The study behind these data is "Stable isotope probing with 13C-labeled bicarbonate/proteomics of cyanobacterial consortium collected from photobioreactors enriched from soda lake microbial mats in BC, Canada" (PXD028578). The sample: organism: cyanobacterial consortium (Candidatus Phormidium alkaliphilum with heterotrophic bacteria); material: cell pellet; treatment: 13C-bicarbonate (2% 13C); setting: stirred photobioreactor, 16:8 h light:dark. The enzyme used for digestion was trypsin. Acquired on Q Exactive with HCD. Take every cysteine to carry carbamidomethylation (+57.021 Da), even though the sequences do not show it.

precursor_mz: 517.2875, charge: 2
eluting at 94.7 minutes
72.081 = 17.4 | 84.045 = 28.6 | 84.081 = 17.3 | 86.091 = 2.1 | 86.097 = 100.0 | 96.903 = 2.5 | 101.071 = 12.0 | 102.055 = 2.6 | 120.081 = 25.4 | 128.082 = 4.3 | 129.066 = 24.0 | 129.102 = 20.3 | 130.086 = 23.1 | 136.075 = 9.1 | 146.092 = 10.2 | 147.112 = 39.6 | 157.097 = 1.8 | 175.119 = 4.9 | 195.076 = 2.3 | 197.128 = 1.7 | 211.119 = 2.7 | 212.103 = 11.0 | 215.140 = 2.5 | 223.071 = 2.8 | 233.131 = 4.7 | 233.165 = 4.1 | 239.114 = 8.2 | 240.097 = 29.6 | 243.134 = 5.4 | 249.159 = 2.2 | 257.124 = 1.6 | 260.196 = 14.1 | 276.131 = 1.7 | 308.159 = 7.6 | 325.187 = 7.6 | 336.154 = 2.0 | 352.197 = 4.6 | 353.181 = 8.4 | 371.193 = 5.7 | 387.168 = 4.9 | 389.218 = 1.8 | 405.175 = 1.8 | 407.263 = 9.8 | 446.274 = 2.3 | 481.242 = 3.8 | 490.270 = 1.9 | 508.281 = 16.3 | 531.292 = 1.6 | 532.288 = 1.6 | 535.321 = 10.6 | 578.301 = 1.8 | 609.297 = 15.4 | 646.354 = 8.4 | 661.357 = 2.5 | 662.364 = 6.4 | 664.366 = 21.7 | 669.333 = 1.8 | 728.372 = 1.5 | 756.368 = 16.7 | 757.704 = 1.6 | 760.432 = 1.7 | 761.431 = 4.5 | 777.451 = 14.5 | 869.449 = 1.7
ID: QQIEQFIK (confidence 0.99)
Mods: none | Chemical formula: C47H76N12O14 | Theoretical neutral mass: 1032.5604 Da | Bonds covered: 6 of 7 | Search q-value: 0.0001 | Precursor neutral mass: 1032.560 Da
Peak identities: {"84.05": "imm. E-H2O", "84.08": "imm. K-NH3", "86.10": "imm. L/I", "101.07": "a1", "102.06": "imm. E", "120.08": "imm. F", "129.10": "y1-H2O", "130.09": "y1-NH3", "147.11": "y1", "215.14": "IE-CO internal", "239.11": "b2-H2O", "240.10": "b2-NH3", "243.13": "IE internal", "257.12": "b2", "260.20": "y2", "352.20": "b3-H2O", "353.18": "b3-NH3", "371.19": "QIE internal", "387.17": "EQF-H2O internal", "389.22": "QFI internal", "405.18": "EQF internal", "407.26": "y3", "481.24": "b4-H2O", "508.28": "prec-H2O^2", "535.32": "y4", "609.30": "b5-H2O", "646.35": "y5-H2O", "664.37": "y5", "756.37": "b6-H2O", "777.45": "y6", "869.45": "b7-H2O"}